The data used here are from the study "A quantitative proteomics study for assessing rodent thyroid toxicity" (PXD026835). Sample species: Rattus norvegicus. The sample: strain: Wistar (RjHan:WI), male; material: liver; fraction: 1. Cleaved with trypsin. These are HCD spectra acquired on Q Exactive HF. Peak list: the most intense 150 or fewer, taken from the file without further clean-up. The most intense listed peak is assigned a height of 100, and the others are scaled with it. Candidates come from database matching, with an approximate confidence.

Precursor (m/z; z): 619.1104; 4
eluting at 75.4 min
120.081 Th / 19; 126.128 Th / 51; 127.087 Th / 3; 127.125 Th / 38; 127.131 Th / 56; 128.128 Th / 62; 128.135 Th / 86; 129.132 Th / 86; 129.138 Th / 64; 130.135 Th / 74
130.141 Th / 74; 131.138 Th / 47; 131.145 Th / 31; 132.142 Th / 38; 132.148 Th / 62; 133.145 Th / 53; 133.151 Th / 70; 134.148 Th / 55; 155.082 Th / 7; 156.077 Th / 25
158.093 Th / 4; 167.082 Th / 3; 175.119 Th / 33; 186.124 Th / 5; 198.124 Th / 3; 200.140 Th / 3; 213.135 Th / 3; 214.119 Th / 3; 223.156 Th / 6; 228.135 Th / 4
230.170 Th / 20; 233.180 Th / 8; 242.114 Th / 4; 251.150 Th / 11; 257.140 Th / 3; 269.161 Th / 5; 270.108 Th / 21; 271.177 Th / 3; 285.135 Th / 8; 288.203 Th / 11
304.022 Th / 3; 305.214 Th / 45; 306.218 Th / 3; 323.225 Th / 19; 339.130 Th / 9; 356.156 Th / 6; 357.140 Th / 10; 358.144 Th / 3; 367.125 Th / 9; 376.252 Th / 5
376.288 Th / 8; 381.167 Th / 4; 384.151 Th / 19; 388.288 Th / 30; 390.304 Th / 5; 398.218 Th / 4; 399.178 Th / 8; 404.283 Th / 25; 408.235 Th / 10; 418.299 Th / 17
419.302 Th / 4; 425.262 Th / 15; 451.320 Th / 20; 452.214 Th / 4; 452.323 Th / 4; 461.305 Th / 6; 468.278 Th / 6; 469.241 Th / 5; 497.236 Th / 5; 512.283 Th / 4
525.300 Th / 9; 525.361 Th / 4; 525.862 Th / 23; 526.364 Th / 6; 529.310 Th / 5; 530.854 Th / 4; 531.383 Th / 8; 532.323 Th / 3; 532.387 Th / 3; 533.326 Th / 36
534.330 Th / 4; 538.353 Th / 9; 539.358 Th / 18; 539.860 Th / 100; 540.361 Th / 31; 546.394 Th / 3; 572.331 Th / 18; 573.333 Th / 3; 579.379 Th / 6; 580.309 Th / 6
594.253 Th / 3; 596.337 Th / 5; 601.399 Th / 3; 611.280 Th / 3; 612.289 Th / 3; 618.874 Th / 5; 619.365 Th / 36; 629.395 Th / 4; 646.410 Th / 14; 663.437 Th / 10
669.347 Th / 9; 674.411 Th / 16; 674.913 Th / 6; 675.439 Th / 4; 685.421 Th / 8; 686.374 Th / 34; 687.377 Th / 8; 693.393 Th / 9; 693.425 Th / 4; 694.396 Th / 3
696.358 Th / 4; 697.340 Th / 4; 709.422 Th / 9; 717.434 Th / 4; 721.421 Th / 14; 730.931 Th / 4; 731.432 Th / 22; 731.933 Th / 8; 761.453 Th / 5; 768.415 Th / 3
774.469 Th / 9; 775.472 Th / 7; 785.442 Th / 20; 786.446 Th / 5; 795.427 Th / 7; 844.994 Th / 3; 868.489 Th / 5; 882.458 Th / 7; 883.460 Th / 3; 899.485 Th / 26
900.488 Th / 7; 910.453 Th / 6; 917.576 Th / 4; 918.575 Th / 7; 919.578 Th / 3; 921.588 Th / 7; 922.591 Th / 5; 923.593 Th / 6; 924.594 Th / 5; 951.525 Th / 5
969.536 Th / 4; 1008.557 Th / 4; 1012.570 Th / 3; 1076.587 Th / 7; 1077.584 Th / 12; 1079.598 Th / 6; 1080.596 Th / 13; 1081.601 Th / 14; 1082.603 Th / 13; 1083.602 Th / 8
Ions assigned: {"175.119": "y1", "288.203": "y2", "425.262": "y3", "213.135": "y3^2", "572.331": "y4", "686.374": "y5", "785.442": "y6", "899.485": "y7", "1012.570": "y8", "404.283": "b1", "533.326": "b2", "646.410": "b3", "539.860": "b4^2", "674.411": "b7^2", "731.432": "b8^2", "844.994": "b10^2", "158.093": "y1-NH3", "271.177": "y2-NH3", "408.235": "y3-NH3", "669.347": "y5-NH3", "768.415": "y6-NH3", "882.458": "y7-NH3", "530.854": "b4-H2O^2", "579.379": "b5-H2O^2", "376.288": "a1", "127.087": "internal PG-CO", "155.082": "internal PG", "186.124": "internal NV-CO", "200.140": "internal NL-CO", "214.119": "internal NV", "223.156": "internal HL-CO", "228.135": "internal NL", "251.150": "internal HL", "257.140": "internal FH-CO", "270.108": "internal PGD", "285.135": "internal FH", "384.151": "internal PGDN", "398.218": "internal FHL", "399.178": "internal NFH", "497.236": "internal PGDNL", "546.394": "internal LK[TMTpro]", "611.280": "internal PGDNLN", "675.439": "internal ELK[TMTpro]", "120.081": "F immonium", "305.214": "whole tag", "126.128": "tag reporter", "127.125": "tag reporter", "127.131": "tag reporter", "128.128": "tag reporter", "128.135": "tag reporter", "129.132": "tag reporter", "129.138": "tag reporter", "130.135": "tag reporter", "130.141": "tag reporter", "131.138": "tag reporter", "131.145": "tag reporter", "132.142": "tag reporter", "132.148": "tag reporter", "133.145": "tag reporter", "133.151": "tag reporter", "134.148": "tag reporter", "306.218": "whole tag iso1", "534.330": "b2 iso1", "540.361": "b4^2 iso1", "573.333": "y4 iso1", "674.913": "b7^2 iso1", "687.377": "y5 iso1", "731.933": "b8^2 iso1", "786.446": "y6 iso1", "883.460": "y7-NH3 iso1", "900.488": "y7 iso1"}
Peptide call: [TMTpro]-VELK[TMTpro]PGDNLNVNFHLR, probability 0.99
Formula: C99[13C]14H183N27[15N]4O30 | Precursor mass error: +1.1 ppm | Bonds covered: 13 of 15 | Protein match: Complement C3 (C3, P01026) | Species: Rattus norvegicus